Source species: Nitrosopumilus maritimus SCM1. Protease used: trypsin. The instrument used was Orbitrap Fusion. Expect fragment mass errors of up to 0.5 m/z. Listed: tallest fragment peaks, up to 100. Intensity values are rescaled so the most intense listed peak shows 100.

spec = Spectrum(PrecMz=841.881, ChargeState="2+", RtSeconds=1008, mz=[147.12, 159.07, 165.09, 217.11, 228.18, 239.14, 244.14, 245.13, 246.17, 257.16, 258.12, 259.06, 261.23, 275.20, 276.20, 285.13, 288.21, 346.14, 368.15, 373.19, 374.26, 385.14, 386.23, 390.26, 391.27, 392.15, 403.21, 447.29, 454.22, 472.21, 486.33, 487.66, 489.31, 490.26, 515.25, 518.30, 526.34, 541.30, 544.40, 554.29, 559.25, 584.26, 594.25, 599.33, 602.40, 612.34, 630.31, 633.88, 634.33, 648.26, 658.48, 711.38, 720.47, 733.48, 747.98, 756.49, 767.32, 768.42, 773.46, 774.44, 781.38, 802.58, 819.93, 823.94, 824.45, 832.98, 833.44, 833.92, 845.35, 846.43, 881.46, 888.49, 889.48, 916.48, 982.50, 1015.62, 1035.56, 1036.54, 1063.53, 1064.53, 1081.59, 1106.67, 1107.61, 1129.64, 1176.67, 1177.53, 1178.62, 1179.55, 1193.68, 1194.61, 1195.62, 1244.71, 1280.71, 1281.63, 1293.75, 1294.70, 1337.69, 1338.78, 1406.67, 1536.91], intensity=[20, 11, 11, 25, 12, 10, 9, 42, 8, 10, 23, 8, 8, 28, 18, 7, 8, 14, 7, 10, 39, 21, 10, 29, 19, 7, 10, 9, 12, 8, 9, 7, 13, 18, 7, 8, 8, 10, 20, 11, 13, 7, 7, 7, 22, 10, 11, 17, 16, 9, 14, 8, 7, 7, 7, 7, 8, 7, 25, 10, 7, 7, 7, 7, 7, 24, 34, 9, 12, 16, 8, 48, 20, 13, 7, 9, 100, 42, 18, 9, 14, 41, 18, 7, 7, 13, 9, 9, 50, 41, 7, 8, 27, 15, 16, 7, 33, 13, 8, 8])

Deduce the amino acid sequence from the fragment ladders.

The precursor at m/z 841.881 with charge 2+ has a neutral mass of 1681.747 Da.

y ions: C-terminus first, starting mass water plus a proton (19.018):
y1 147.12: +128.10 = K/Q
y2 275.20: +128.08 = K/Q
y3 374.26: +99.06 = V
y5 544.40: +170.14 = a gap, perhaps A + V, or G + L/I
y6 658.48: +114.08 = N
y7 773.46: +114.98 = D
y8 888.49: +115.03 = D
y9 1035.56: +147.07 = F
y10 1106.67: +71.11 = A
y11 1193.68: +87.01 = S
y12 1280.71: +87.03 = S
y13 1337.69: +56.98 = G
Subtracting the last y ion from MH+: 345.06 = an unassigned stretch

We read the b series from the N-terminus, starting from a proton (1.007):
b2 245.13: +244.12 = a gap, perhaps D + E, or F + P, or L/I + M, or M(+15.99) + P
b3 346.14: +101.01 = T
b4 403.21: +57.07 = G
b5 490.26: +87.05 = S
b7 648.26: +158.00 = a gap, perhaps A + S, or G + T

Partial sequence: {244.12}TGSSAFDDN{170.14}V(K/Q)(K/Q).

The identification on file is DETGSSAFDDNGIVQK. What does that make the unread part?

Gap 244.12 -> DE (244.070)
Gap 170.14 -> GI (170.106)
Its calculated mass is 1681.743 Da, and the precursor gives 1681.747.

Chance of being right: 99%
Ion assignments:
m/z 1035.56: y9
m/z 1193.68: y11
m/z 888.49: y8
m/z 1036.54: y9 isotope
m/z 245.13: b2
m/z 1194.61: y11 isotope
m/z 1106.67: y10
m/z 374.26: y3
m/z 1337.69: y13
m/z 275.20: y2
m/z 1280.71: y12
m/z 217.11: a2
m/z 773.46: y7
m/z 832.98: precursor-H2O^2+
m/z 385.14: b4-H2O
m/z 147.12: y1
m/z 889.48: y8 isotope
m/z 544.40: y5
m/z 1107.61: y10 isotope
m/z 490.26: b5
m/z 1281.63: y12 isotope
m/z 658.48: y6
m/z 346.14: b3
m/z 1338.78: y13 isotope
m/z 559.25: b6-H2O
m/z 630.31: b7-H2O
m/z 403.21: b4
m/z 774.44: y7 isotope
m/z 257.16: y2-H2O
m/z 648.26: b7
m/z 526.34: y5-H2O
m/z 767.32: a8
m/z 518.30: y9^2+
m/z 472.21: b5-H2O
m/z 756.49: y7-NH3
m/z 1176.67: y11-NH3